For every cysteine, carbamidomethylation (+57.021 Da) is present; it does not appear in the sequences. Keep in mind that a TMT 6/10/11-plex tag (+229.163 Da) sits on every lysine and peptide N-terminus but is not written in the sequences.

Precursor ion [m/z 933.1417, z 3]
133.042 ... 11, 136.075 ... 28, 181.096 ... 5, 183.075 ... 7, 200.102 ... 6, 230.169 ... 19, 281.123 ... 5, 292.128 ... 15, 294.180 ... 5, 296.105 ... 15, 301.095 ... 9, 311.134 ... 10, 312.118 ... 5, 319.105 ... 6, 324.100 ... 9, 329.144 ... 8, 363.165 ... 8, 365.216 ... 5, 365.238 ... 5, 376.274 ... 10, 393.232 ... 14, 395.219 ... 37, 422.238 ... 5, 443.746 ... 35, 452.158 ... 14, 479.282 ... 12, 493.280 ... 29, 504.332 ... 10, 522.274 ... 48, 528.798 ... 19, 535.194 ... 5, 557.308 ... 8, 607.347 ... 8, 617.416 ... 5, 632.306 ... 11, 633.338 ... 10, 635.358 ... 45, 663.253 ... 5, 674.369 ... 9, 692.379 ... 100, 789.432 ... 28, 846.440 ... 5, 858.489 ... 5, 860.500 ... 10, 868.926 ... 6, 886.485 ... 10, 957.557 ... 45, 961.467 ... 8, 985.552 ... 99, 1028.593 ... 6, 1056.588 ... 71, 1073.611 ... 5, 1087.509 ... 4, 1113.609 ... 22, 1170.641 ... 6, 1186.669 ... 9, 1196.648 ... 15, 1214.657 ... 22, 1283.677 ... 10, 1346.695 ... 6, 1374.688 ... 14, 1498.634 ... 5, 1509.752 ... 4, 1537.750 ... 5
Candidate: SAEDLTDGSYDDILNVDQLQK
Est. probability: 90%
Monoisotopic mass: 2796.4071 Da; Cleavages seen: 9 of 20; Protein: Armadillo repeat-containing domain-containing protein (LYPLA2, A0ABI7XXY3); Residues: 45-65; Organism: Felis catus; Precursor neutral mass: 2796.403 Da
Marked peaks: 136.08 imm(Y); 230.17 whole tag; 376.27 y1; 422.24 y5-NH3^2; 504.33 y2; 528.80 y7-NH3^2; 617.42 y3; 632.31 b4; 846.44 b6; 860.50 y5; 961.47 b7; 1056.59 y7-NH3; 1073.61 y7; 1087.51 b9-H2O; 1498.63 b12

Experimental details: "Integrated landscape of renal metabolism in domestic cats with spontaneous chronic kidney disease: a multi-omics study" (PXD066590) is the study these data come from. The sample was taken from Felis catus. Experimental condition: material: kidney cortex. Cleaved with trypsin. Spectrometer: Orbitrap Fusion Lumos.